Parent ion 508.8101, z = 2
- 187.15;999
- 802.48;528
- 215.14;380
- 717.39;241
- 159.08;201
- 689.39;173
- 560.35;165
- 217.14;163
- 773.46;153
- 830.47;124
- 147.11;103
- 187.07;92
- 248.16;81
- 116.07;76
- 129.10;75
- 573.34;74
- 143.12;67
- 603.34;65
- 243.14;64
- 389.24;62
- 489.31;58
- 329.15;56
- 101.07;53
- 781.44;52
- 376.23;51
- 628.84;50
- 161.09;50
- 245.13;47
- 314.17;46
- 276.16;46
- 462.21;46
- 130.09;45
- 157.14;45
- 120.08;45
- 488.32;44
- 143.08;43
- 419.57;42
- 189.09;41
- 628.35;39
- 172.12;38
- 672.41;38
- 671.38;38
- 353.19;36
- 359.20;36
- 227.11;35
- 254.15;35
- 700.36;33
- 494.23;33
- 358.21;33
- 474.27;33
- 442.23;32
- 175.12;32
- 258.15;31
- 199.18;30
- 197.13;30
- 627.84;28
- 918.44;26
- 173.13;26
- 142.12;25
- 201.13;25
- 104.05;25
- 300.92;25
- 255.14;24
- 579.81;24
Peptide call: TILEALQTK
Probability correct: 99%
Also possible: -
Elemental formula: C45H81N11O15; Mass error: +14.0 ppm; Explained intensity: 54%; Cleavages seen: 7 of 8
Assignments: {"immonium Q": 101.07, "y1-H2O+": 129.10, "y1-NH3+": 130.09, "y1+": 147.11, "a2+": 187.15, "b2-H2O+": 197.13, "b2+": 215.14, "int(LE)": 243.14, "y2+": 248.16, "int(LEA)": 314.17, "y3-H2O+": 358.21, "y3-NH3+": 359.20, "y3+": 376.23, "int(EALQ)": 442.23, "y4+": 489.31, "y5+": 560.35, "y6-H2O+": 671.38, "y6+": 689.39, "y7+": 802.48}

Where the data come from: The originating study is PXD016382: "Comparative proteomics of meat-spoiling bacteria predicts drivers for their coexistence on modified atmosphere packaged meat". The sample: material: bacterial cells; medium: meat simulation medium; time: exponential growth phase. The peptides result from digestion with trypsin. Fragmentation: HCD; instrument: Q Exactive HF-X.